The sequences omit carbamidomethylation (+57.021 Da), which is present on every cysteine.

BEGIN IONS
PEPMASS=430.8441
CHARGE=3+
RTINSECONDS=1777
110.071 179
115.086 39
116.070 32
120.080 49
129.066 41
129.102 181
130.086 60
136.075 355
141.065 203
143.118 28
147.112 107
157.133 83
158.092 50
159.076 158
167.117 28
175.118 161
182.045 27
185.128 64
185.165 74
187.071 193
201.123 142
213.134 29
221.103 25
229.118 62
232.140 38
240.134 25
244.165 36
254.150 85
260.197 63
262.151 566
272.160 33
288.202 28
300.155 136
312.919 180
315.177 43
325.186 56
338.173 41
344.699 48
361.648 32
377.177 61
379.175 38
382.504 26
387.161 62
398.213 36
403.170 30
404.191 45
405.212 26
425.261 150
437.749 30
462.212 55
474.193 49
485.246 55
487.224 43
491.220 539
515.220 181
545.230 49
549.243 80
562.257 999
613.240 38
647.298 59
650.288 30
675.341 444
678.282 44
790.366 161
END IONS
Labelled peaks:
175.12,y1 +R
232.14,y2 +G
379.18,y3 +M[Oxidation]
613.24,y5 +SM[Oxidation]
387.16,b3 +DRD
515.22,b4 +Q
678.28,b5 +Y
158.09,y1-NH3
315.18,y3-CH4SO
462.21,y4-CH4SO
549.24,y5-CH4SO
487.22,a4
650.29,a5
136.08,imm Y
Proposed peptide: DRDQYSM[Oxidation]M[Oxidation]GR, probability 90%
Mods: oxidation on M7 and oxidation on M8
Molecular formula: C49H79N17O20S2
Matched intensity: 17%
Bond coverage: 6 of 9
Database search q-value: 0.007
Order not fixed by the main ion series: D1-D3, S6-M7
Probably mixed in: ADLANDSR, charge 2, m/z 431.21; its peaks: b2 187.07, y2 262.15, b3 300.16, y3 377.18, y4 491.22, y5 562.26, y6 675.34, y7 790.37

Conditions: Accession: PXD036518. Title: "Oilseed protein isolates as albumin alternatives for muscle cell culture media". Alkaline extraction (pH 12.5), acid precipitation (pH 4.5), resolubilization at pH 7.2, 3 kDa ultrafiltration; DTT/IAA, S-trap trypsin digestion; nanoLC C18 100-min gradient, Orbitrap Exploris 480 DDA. Recorded for this sample: organism: Brassica napus; material: rapeseed protein isolate; extract: alkaline extraction, acid precipitation, soluble at pH 7.2, ultrafiltration 3 kDa. The protease used was trypsin. The mass spectrometer used was Orbitrap Exploris 480, with HCD as the fragmentation method.